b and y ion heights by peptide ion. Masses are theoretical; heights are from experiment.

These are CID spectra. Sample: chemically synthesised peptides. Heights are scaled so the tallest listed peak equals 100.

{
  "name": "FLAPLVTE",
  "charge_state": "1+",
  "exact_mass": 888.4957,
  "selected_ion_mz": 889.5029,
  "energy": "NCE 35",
  "peakList": [[558.313, 100, "y5"], [641.402, 86, "b6"], [629.350, 26, "y6"], [742.435, 23, "y7"], [542.334, 11, "b5"], [348.177, 2, "y3"], [429.250, 2, "b4"]]
}

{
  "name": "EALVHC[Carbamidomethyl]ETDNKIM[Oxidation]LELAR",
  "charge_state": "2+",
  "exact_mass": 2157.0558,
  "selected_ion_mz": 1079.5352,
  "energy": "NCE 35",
  "peakList": [[873.419, 100, "y14++"], [1103.624, 100, "y9"], [1055.446, 91, "b9"], [748.402, 45, "y6"], [1608.772, 45, "y13"], [550.298, 36, "b5"], [839.372, 36, "b7"], [861.486, 36, "y7"], [922.953, 36, "y15++"], [710.329, 27, "b6"], [979.495, 27, "y16++"], [989.581, 27, "y8"], [1218.651, 27, "y10"], [1448.741, 27, "y12"], [1745.831, 27, "y14"], [488.283, 18, "y4"], [660.353, 18, "y11++"], [779.355, 18, "b13++"], [940.419, 18, "b8"], [992.479, 18, "b17++"], [1169.489, 18, "b10"], [1297.584, 18, "b11"], [1319.699, 18, "y11"], [359.240, 9, "y3"], [804.890, 9, "y13++"]]
}

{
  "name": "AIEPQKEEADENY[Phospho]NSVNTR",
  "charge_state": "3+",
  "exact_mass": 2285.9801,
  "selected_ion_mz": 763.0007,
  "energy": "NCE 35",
  "peakList": [[987.415, 100, "y16++"], [690.353, 26, "y6"], [799.325, 23, "b13++"], [1051.937, 15, "y17++"], [390.210, 13, "y3"], [576.310, 11, "y5"], [949.396, 11, "b16++"], [489.278, 9, "y4"], [646.251, 9, "y10++"], [856.346, 8, "b14++"], [899.862, 8, "b15++"], [996.500, 8, "b9"], [1047.426, 8, "y8"], [524.216, 7, "y8++"], [933.383, 7, "y7"], [1006.418, 7, "b17++"], [1111.527, 7, "b10"], [314.171, 6, "b3"], [588.738, 6, "y9++"], [620.788, 6, "b11++"], [681.770, 6, "y11++"], [1240.569, 6, "b11"], [677.810, 5, "b12++"], [925.463, 5, "b8"], [556.267, 4, "b10++"], [746.291, 4, "y12++"], [874.860, 3, "y14++"], [938.889, 3, "y15++"], [1056.942, 3, "b18++"], [276.167, 2, "y2"], [667.377, 2, "b6"], [796.420, 2, "b7"], [539.282, 1, "b5"], [810.812, 1, "y13++"]]
}

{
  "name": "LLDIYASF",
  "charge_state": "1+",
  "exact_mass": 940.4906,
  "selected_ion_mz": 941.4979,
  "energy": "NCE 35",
  "peakList": [[776.419, 100, "b7"], [689.387, 83, "b6"], [715.330, 28, "y6"], [618.350, 23, "b5"], [828.414, 12, "y7"], [487.219, 10, "y4"], [600.303, 10, "y5"], [342.202, 7, "b3"], [455.286, 7, "b4"]]
}

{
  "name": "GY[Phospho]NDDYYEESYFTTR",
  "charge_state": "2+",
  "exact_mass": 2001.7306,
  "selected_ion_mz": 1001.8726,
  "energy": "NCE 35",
  "peakList": [[1195.527, 100, "y9"], [1032.463, 89, "y8"], [774.378, 87, "y6"], [903.421, 65, "y7"], [524.283, 58, "y4"], [687.346, 42, "y5"], [971.282, 42, "b7"], [1229.367, 37, "b9"], [1358.590, 37, "y10"], [808.219, 36, "b6"], [1100.324, 24, "b8"], [377.214, 23, "y3"], [645.155, 20, "b5"], [1479.462, 19, "b11"], [1473.617, 17, "y11"], [1626.531, 17, "b12"], [1316.399, 14, "b10"], [530.128, 10, "b4"], [415.101, 8, "b3"], [851.847, 8, "y13++"], [1588.644, 8, "y12"], [973.362, 6, "y14++"], [1727.578, 5, "b13"], [1702.687, 4, "y13"], [301.058, 3, "b2"], [1828.626, 3, "b14"], [452.214, 2, "y7++"], [737.312, 1, "y11++"], [794.826, 1, "y12++"]]
}

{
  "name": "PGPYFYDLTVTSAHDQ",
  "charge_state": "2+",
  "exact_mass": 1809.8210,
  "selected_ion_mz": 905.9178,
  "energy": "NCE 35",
  "peakList": [[832.883, 100, "b15++"], [858.395, 43, "y8"], [658.279, 40, "y6"], [840.356, 39, "b7"], [1249.570, 38, "y11"], [828.881, 33, "y14++"], [971.479, 31, "y9"], [1086.506, 28, "y10"], [757.348, 26, "y7"], [775.370, 25, "b14++"], [725.329, 24, "b6"], [562.266, 19, "b5"], [557.231, 17, "y5"], [1396.638, 17, "y12"], [399.162, 16, "y3"], [1153.556, 12, "b10"], [953.440, 10, "b8"], [1054.488, 10, "b9"], [1254.604, 9, "b11"], [415.198, 7, "b4"], [470.199, 6, "y4"], [857.391, 6, "y15++"], [1412.673, 6, "b13"], [698.823, 5, "y12++"], [1549.732, 3, "b14"], [1559.701, 3, "y13"], [543.757, 2, "y10++"], [1341.636, 2, "b12"], [1664.759, 1, "b15"]]
}

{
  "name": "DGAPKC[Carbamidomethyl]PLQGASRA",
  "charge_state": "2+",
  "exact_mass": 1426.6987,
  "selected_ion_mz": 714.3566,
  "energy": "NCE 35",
  "peakList": [[656.843, 100, "y13++"], [799.442, 74, "y8"], [592.814, 67, "y11++"], [959.473, 49, "y9"], [629.271, 17, "b6"], [669.833, 12, "b13++"], [461.247, 11, "y5"], [589.305, 6, "y6"], [1184.620, 6, "y11"], [480.240, 5, "y9++"], [628.332, 5, "y12++"], [544.287, 4, "y10++"], [1087.568, 4, "y10"], [548.266, 3, "b11++"], [333.188, 2, "y3"], [404.225, 2, "y4"], [702.389, 2, "y7"], [967.467, 2, "b9"], [244.093, 1, "b3"], [341.146, 1, "b4"], [591.782, 1, "b12++"], [839.408, 1, "b8"]]
}

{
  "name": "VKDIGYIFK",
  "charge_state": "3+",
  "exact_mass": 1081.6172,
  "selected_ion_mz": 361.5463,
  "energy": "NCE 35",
  "peakList": [[428.234, 100, "y7++"], [407.265, 21, "y3"], [492.282, 17, "y8++"], [294.181, 12, "y2"], [513.303, 10, "b5"], [285.668, 9, "y4++"], [338.687, 7, "b6++"], [343.198, 6, "b3"], [570.329, 6, "y4"], [204.136, 5, "y3++"], [676.366, 5, "b6"], [228.171, 4, "b2"], [147.113, 3, "y1"], [456.282, 3, "b4"], [314.179, 2, "y5++"], [468.763, 2, "b8++"], [627.350, 2, "y5"], [228.644, 1, "b4++"]]
}

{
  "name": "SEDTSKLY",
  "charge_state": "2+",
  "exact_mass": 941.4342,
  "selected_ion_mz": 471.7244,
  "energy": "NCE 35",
  "peakList": [[726.367, 100, "y6"], [761.368, 97, "b7"], [182.081, 56, "y1"], [217.082, 47, "b2"], [611.340, 19, "y5"], [648.284, 17, "b6"], [332.109, 14, "b3"], [381.187, 14, "b7++"], [295.165, 13, "y2"], [510.292, 13, "y4"], [433.157, 9, "b4"], [423.260, 7, "y3"], [520.189, 5, "b5"], [363.687, 1, "y6++"], [428.208, 1, "y7++"]]
}

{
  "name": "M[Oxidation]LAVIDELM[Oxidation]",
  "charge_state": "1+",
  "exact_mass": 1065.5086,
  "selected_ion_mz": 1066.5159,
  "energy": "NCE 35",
  "peakList": [[788.386, 100, "b7"], [901.470, 99, "b8"], [636.291, 51, "y5"], [544.316, 35, "b5"], [806.396, 29, "y7"], [659.343, 24, "b6"], [431.232, 22, "b4"], [735.359, 21, "y6"], [332.164, 8, "b3"], [523.207, 8, "y4"], [919.480, 4, "y8"], [408.180, 1, "y3"]]
}